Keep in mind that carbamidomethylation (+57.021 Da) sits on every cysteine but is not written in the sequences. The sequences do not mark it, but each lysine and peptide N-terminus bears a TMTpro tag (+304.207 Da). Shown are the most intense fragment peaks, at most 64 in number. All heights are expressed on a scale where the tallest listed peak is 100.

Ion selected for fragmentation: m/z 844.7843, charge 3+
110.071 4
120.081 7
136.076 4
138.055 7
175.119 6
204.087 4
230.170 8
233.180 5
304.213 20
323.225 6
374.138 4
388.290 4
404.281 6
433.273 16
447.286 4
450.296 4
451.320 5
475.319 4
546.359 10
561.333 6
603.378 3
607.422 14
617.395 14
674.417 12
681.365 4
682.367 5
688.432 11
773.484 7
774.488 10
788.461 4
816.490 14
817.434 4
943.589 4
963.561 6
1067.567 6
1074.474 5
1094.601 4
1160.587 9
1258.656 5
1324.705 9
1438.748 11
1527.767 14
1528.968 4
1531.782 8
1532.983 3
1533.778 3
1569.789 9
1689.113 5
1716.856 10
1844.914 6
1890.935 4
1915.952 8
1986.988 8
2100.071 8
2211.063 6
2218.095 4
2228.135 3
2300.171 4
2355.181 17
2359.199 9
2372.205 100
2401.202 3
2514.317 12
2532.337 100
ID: QLAAQFMNGSLSEEDKR
Confidence: 99%
Calculated monoisotopic mass: 2531.3299 Da
Mass error: +0.5 ppm
Intensity explained: 46%
Bonds covered: 11 of 16
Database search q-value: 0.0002
Taxon: Rattus norvegicus
Measured neutral mass: 2531.331 Da
Order taken from the database: G9-L11, S12-D15
Explained peaks:
120.081	Imm-F
175.119	y1
304.213	y2++
433.273	b1
546.359	b2
607.422	y2
617.395	b3
688.432	b4
816.490	b5
963.561	b6
1067.567	y6
1094.601	b7
1324.705	y9
1438.748	y10
1569.789	y11
1716.856	y12
1844.914	y13
1915.952	y14
1986.988	y15
2100.071	y16
2532.337	parent

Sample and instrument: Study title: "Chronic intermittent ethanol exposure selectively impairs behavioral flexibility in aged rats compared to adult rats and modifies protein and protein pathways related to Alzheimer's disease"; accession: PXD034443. Sample from Rattus norvegicus. Sample details: material: hippocampus; time: aged (70 weeks old at start); tmt mix: ethanol gavage and water gavage rats; fraction: 7. For digestion, trypsin was used. Mass spectrometer used: Q Exactive HF.